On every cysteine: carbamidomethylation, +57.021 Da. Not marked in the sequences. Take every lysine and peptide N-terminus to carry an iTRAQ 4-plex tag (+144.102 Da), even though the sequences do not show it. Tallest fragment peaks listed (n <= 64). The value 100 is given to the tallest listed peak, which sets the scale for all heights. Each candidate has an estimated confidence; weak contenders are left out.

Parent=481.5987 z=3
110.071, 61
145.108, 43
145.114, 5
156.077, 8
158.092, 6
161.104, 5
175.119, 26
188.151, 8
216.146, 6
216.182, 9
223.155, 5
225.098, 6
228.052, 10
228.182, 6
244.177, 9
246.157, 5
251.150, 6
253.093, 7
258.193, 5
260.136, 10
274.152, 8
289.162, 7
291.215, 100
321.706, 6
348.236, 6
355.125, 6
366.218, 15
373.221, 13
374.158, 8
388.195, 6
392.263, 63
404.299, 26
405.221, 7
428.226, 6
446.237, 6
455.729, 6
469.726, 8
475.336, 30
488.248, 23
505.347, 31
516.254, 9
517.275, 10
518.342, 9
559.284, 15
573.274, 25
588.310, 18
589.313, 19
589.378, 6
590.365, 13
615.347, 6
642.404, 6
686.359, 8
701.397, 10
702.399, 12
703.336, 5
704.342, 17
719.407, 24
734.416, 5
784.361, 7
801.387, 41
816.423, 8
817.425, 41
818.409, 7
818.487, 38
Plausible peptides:
1. ENQGLDHLTK: high, 99%
Modified residues: only the fixed ones | Molecular formula: C56[13C]6H103N17[15N]2O20 | Calculated monoisotopic mass: 1441.7769 Da | Precursor mass error: -1.8 ppm | Intensity explained: 43% | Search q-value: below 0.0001 | Protein match: Armadillo repeat-containing protein 3 (Armc3, A2AU72) | Location: 230-239 | Organism: Mus musculus | Observed mass: 1441.774 Da | Residues whose order the peaks leave open: none
Fragment annotation: 110.071 imm H, 145.108 intact tag, 246.157 a1, 274.152 b1, 291.215 y1, 321.706 y4(2+), 388.195 b2, 392.263 y2, 469.726 b7(2+), 505.347 y3, 516.254 b3, 573.274 b4, 642.404 y4, 686.359 b5, 784.361 b6-NH3, 801.387 b6

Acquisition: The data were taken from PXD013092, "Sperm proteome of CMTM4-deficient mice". In terms of species, the sample is from Mus musculus. The protease here was trypsin. Spectrometer: Q Exactive.